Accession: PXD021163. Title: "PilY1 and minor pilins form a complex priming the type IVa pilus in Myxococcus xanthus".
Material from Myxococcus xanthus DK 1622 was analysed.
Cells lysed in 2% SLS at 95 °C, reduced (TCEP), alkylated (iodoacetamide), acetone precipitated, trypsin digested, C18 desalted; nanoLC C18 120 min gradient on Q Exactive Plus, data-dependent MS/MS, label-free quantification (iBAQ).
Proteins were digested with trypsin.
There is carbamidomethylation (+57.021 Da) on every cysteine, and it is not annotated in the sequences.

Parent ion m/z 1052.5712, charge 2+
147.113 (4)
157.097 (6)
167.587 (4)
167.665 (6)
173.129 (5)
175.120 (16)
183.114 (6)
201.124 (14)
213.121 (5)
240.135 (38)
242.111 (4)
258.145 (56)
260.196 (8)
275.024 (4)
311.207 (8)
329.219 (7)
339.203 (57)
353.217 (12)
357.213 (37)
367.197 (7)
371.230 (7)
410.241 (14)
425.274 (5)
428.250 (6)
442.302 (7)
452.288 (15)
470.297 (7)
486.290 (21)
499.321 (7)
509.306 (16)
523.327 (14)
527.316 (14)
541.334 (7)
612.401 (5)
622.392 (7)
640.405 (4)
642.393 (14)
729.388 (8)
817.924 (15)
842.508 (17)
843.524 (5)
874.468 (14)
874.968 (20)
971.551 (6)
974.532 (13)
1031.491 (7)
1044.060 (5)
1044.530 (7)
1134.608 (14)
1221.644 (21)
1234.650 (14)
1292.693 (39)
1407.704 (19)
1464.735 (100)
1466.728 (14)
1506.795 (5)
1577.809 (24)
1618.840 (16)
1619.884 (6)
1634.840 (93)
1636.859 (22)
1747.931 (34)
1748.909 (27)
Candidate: GVTVLGIGDASYESLRPELK [99%]
Modified residues: none
Elemental formula: C93H154N24O31
Precursor error: +3.2 ppm
Matched intensity: 78%
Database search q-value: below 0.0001
Source protein: ATP-grasp domain-containing protein (MXAN_0564, Q1DEU0)
Position in protein: 30-49
Order not fixed by the main ion series: G1-V2, S14-L15, P17-E18
Identified fragments: y1 at 147.113, b2 at 157.097, VT-CO internal at 173.129, VT-H2O internal at 183.114, VT internal at 201.124, b3-H2O at 240.135, b3 at 258.145, y2 at 260.196, a4 at 329.219, b4-H2O at 339.203, b4 at 357.213, y3-H2O at 371.230, a5 at 442.302, b5-H2O at 452.288, b5 at 470.297, y4 at 486.290, a6 at 499.321, b6-H2O at 509.306, b6 at 527.316, b7-H2O at 622.392, b7 at 640.405, y5 at 642.393, y15²⁺ at 817.924, y7 at 842.508, y16²⁺ at 874.468, y16²⁺ 13C at 874.968, y8 at 971.551, y18²⁺ at 974.532, p-NH3²⁺ at 1044.060, y9 at 1134.608, y10 at 1221.644, y11 at 1292.693, y12 at 1407.704, y13 at 1464.735, y14 at 1577.809, b16 at 1618.840, y15 at 1634.840, y16 at 1747.931